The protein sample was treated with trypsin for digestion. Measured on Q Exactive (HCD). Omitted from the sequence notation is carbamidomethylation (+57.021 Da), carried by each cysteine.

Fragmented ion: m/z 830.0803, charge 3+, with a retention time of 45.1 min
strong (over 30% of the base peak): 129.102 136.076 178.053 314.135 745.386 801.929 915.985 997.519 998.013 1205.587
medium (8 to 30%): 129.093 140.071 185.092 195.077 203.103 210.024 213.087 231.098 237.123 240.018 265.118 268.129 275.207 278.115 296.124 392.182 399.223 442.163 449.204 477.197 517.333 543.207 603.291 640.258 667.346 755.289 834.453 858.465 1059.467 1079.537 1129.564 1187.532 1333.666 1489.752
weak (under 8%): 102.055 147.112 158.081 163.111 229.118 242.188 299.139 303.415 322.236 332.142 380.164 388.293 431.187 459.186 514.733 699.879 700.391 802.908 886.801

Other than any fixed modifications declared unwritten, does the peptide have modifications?
No modifications to list.

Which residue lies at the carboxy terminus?
K (lysine).

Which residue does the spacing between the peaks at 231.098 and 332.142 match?
The spacing of 101.044 matches threonine (T), whose residue mass is 101.048.

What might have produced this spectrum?
ETTYYDILGVKPNCTTDELKK
Chance of being right: 99%
Other contenders: none in contention

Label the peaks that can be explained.
* 102.055 = a1
* 129.102 = y1-H2O
* 136.076 = imm. Y
* 147.112 = y1
* 203.103 = a2
* 213.087 = b2-H2O
* 229.118 = internal DI
* 231.098 = b2
* 237.123 = internal TY-CO
* 242.188 = internal LK
* 265.118 = internal TY
* 275.207 = y2
* 314.135 = b3-H2O
* 332.142 = b3
* 388.293 = y3
* 392.182 = internal YDI
* 399.223 = internal DILG
* 442.163 = internal YYD
* 477.197 = b4-H2O
* 517.333 = y4
* 543.207 = internal TYYD
* 603.291 = y10 2+
* 640.258 = b5-H2O
* 667.346 = y11 2+
* 745.386 = y13 2+
* 755.289 = b6-H2O
* 801.929 = y14 2+
* 834.453 = y7
* 858.465 = y15 2+
* 915.985 = y16 2+
* 997.519 = y17 2+
* 998.013 = y17 2+ isotope
* 1129.564 = y19 2+
* 1205.587 = y10
* 1333.666 = y11
* 1489.752 = y13

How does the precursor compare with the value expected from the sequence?
The error is -0.5 ppm, given a calculated m/z of 830.0807.

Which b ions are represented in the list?
b2 and b3.

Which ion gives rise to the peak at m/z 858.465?
The annotation at m/z 858.465 is y15 2+, which stands for the last 15 residues (ILGVKPNCTTDELKK), charge 2+.

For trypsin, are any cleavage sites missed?
Cleavage was missed after K20, for a total of 1.